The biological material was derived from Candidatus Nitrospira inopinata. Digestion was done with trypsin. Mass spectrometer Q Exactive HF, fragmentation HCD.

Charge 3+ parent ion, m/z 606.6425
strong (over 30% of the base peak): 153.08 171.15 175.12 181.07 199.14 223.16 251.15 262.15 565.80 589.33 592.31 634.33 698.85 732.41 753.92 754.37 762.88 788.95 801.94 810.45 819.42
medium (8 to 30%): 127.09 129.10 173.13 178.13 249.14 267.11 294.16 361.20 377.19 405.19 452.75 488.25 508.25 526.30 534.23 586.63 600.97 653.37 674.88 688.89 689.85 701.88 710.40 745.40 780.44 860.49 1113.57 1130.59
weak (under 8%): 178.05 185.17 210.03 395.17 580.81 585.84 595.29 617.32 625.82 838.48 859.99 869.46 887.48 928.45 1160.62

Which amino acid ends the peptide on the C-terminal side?
Arginine, written R.

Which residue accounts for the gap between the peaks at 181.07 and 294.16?
Gap of 113.09 observed, consistent with residue mass 113.08 for leucine or isoleucine (L/I).

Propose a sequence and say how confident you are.
[Carbamyl]-HIQEHPEFIRPESR - 90%

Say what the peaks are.
- a1, 153.08
- y1, 175.12
- b1, 181.07
- y2, 262.15
- int(EH), 267.11
- b2, 294.16
- int(QEH), 395.17
- b3-NH3, 405.19
- y7^2, 452.75
- y4, 488.25
- int(IQEH), 508.25
- b4-NH3, 534.23
- y9^2, 565.80
- precursor-NH3^3, 600.97
- y10-NH3^2, 625.82
- y10^2, 634.33
- y11-H2O^2, 689.85
- y11^2, 698.85
- y12-NH3^2, 754.37
- y12^2, 762.88
- y13^2, 819.42
- y7-NH3, 887.48
- y9-NH3, 1113.57
- y9, 1130.59

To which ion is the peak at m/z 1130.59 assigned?
Identity of m/z 1130.59: y9 - the last 9 residues (PEFIRPESR), charge 1+.

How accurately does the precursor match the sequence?
That is an error of +4.8 ppm, since the calculated m/z is 606.6396.

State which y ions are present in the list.
y1, y2, y4, y7, y9, y10, y11, y12 and y13.